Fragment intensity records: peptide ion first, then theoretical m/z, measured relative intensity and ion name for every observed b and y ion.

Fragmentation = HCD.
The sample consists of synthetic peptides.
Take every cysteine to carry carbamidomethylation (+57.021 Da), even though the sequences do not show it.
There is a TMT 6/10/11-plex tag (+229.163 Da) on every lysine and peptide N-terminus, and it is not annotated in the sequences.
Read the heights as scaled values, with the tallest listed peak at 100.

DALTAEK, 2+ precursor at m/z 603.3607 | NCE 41
345.197: 89.99 <b1>;
376.276: 89.99 <y1>;
416.234: 100.00 <b2>;
505.318: 29.00 <y2>;
529.318: 81.01 <b3>;
576.355: 38.99 <y3>;
630.366: 50.00 <b4>;
677.403: 54.98 <y4>;
701.403: 31.01 <b5>;
790.487: 26.00 <y5>;
830.446: 40.99 <b6>;
861.524: 37.01 <y6>

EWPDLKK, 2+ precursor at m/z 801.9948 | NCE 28
359.213: 100.00 <b1>;
376.276: 29.00 <y1>;
481.326: 2.00 <y4++>;
529.852: 45.00 <y5++>;
545.292: 87.01 <b2>;
614.361: 16.00 <b6++>;
622.892: 75.98 <y6++>;
642.345: 4.00 <b3>;
733.534: 12.00 <y2>;
757.372: 73.00 <b4>;
846.618: 68.02 <y3>;
870.456: 4.00 <b5>;
961.645: 4.00 <y4>;
1058.697: 52.00 <y5>;
1227.714: 4.00 <b6>;
1244.777: 17.00 <y6>

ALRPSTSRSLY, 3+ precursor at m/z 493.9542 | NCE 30
182.081: 52.00 <y1>;
285.700: 100.00 <b3++>;
295.165: 5.00 <y2>;
301.207: 14.00 <b1>;
334.226: 2.00 <b4++>;
377.742: 3.00 <b5++>;
414.291: 18.99 <b2>;
428.266: 5.00 <b6++>;
455.735: 17.00 <y8++>;
471.782: 5.00 <b7++>;
538.298: 2.00 <y4>;
549.833: 4.00 <b8++>;
590.328: 6.00 <y10++>;
625.330: 12.00 <y5>;
649.891: 2.00 <b10++>;
726.378: 12.00 <y6>;
813.410: 10.00 <y7>;
910.463: 29.00 <y8>

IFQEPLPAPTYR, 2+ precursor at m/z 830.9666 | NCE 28
175.119: 26.78 <y1>;
343.254: 71.44 <b1>;
490.323: 26.78 <b2>;
536.283: 17.86 <y4>;
618.381: 28.56 <b3>;
704.373: 28.56 <y6>;
747.424: 83.94 <b4>;
817.457: 7.14 <y7>;
914.509: 100.00 <y8>;
957.561: 39.28 <b6>;
1043.552: 23.22 <y9>;
1125.651: 19.64 <b8>;
1171.611: 16.08 <y10>;
1318.679: 51.81 <y11>

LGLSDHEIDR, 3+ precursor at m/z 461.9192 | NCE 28
175.119: 49.00 <y1>;
290.146: 8.00 <y2>;
335.169: 91.02 <y5++>;
343.254: 5.00 <b1>;
392.683: 12.00 <y6++>;
400.276: 25.00 <b2>;
403.230: 62.01 <y3>;
426.742: 54.00 <b6++>;
436.199: 13.00 <y7++>;
491.264: 40.99 <b7++>;
513.360: 24.00 <b3>;
521.252: 9.00 <y9++>;
532.273: 93.99 <y4>;
547.806: 5.00 <b8++>;
600.392: 17.00 <b4>;
605.319: 30.00 <b9++>;
669.331: 18.99 <y5>;
715.419: 100.00 <b5>;
784.358: 6.00 <y6>;
871.390: 4.00 <y7>;
1041.496: 4.00 <y9>